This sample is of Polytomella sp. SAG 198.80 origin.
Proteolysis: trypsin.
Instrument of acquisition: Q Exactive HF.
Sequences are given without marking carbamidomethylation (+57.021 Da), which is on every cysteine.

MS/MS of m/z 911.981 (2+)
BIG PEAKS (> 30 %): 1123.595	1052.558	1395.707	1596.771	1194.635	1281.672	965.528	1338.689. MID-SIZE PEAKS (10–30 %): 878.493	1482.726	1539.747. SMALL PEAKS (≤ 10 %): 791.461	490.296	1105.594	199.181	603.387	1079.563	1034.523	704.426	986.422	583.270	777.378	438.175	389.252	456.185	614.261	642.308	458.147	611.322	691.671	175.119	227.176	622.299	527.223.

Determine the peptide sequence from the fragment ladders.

Taking the precursor at m/z 911.981 with its charge of 2+, we get a neutral mass of 1821.947 Da.

y ladder (C-terminus first), start = water + proton (19.018):
y1 175.119: +156.101 = R
y3 389.252: +214.133 = a gap consistent with L/I + T
y4 490.296: +101.044 = T
y5 603.387: +113.091 = L/I
y6 704.426: +101.039 = T
y7 791.461: +87.035 = S
y8 878.493: +87.032 = S
y9 965.528: +87.035 = S
y10 1052.558: +87.030 = S
y11 1123.595: +71.037 = A
y12 1194.635: +71.040 = A
y13 1281.672: +87.037 = S
y14 1338.689: +57.017 = G
y15 1395.707: +57.018 = G
y16 1482.726: +87.019 = S
y17 1539.747: +57.021 = G
y18 1596.771: +57.024 = G
Last y ion to whole peptide (MH+): 226.18 = a mass that would fit L/I + L/I

That gives [226.18 Da]GGSGGSAASSSSTLT[214.133 Da]R; these steps do not settle the rest. L is written for L/I.

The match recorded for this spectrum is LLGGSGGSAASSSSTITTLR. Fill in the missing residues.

- LL: calculated 226.168, observed 226.18
- TL: calculated 214.132, observed 214.133
Calculated mass 1821.943 Da; observed 1821.947 Da.

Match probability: 99%
Assigned peaks: y1 = 175.119 | y3 = 389.252 | y4 = 490.296 | y5 = 603.387 | y6 = 704.426 | y7 = 791.461 | y8 = 878.493 | y9 = 965.528 | y10 = 1052.558 | y11 = 1123.595 | y12 = 1194.635 | y13 = 1281.672 | y14 = 1338.689 | y15 = 1395.707 | y16 = 1482.726 | y17 = 1539.747 | y18 = 1596.771 | b2 = 227.176 | y11-H2O = 1105.594 | b8-H2O = 611.322 | a2 = 199.181